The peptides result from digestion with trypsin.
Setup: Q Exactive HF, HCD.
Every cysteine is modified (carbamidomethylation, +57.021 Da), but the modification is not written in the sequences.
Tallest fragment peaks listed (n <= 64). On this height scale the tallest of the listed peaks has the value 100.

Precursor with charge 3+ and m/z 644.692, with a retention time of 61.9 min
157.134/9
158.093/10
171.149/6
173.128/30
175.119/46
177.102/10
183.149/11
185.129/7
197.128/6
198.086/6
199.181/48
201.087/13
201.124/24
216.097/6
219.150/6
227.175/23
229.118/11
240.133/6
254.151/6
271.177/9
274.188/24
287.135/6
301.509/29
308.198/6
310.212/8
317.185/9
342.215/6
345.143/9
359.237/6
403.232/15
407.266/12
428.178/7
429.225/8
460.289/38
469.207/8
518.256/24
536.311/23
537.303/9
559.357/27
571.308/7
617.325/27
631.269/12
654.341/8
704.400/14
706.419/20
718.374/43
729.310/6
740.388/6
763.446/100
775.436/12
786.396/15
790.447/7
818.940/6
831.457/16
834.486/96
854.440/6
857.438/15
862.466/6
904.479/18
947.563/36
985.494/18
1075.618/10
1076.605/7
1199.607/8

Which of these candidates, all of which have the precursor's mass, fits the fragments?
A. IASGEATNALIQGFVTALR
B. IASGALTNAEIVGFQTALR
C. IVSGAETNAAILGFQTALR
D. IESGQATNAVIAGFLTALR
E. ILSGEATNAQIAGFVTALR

It is E, ILSGEATNAQIAGFVTALR.

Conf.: almost certain, 99%
Fragment ions:
175.119: y1
359.237: y3
460.289: y4
559.357: y5
706.419: y6
763.446: y7
834.486: y8
947.563: y9
1075.618: y10
227.175: b2
571.308: b6
786.396: b8
857.438: b9
985.494: b10
158.093: y1-17
271.177: y2-17
342.215: y3-17
654.341: b7-18
199.181: a2
157.134: internal-IA-28
173.128: internal-LS-28
185.129: internal-IA
198.086: internal-TN-18
201.087: internal-EA
201.124: internal-LS
216.097: internal-TN
287.135: internal-ATN
345.143: internal-SGEA